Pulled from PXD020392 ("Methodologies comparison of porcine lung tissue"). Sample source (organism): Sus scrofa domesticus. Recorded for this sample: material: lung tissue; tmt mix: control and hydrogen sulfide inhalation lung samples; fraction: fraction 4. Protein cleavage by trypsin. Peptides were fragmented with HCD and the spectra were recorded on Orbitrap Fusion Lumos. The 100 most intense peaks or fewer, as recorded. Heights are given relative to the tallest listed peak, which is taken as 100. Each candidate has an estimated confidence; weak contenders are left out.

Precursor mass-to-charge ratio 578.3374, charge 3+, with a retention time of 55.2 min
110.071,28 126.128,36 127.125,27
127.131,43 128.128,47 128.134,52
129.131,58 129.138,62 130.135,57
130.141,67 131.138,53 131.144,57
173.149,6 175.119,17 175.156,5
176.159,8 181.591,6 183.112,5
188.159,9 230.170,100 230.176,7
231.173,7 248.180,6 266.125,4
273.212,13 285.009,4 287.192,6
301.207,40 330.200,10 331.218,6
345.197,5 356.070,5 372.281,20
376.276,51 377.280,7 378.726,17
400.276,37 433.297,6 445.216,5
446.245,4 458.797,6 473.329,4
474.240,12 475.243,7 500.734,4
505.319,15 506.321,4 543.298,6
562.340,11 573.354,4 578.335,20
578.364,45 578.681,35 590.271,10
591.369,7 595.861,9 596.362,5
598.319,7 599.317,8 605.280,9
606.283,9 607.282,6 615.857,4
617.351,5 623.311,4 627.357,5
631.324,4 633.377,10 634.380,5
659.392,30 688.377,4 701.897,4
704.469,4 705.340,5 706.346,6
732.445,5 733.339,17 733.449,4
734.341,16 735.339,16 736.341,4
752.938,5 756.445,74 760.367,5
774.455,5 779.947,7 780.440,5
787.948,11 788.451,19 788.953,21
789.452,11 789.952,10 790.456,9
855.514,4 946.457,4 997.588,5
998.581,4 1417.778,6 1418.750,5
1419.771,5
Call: [TMT6plex]-TK[TMT6plex]VEEQGSQLR
Confidence: 90%
Modifications: a TMT 6/10/11-plex tag on the N-terminus and a TMT 6/10/11-plex tag on K2 | Elemental formula: C68[13C]8H131N19[15N]2O24 | Calculated monoisotopic mass: 1731.9885 Da | Mass error: +1.1 ppm | Intensity explained: 46%
Peak assignments: 175.12 -> y1, 688.38 -> y6, 946.46 -> y8, 701.90 -> y10 2+, 331.22 -> b1, 458.80 -> b4 2+, 615.86 -> b7 2+, 779.95 -> b10 2+, 578.34 -> precursor 3+, 230.17 -> tag ion, 126.13 -> reporter ion, 127.13 -> reporter ion, 127.13 -> reporter ion, 128.13 -> reporter ion, 128.13 -> reporter ion, 129.13 -> reporter ion, 129.14 -> reporter ion, 130.14 -> reporter ion, 130.14 -> reporter ion, 131.14 -> reporter ion, 131.14 -> reporter ion, 231.17 -> tag ion isotope
Probably mixed in: [TMT6plex]-DEMQHQVQEK[TMT6plex] [z=3] - 376.28 -> y1, 474.24 -> b2, 505.32 -> y2, 605.28 -> b3, 633.38 -> y3, 732.45 -> y4, 733.34 -> b4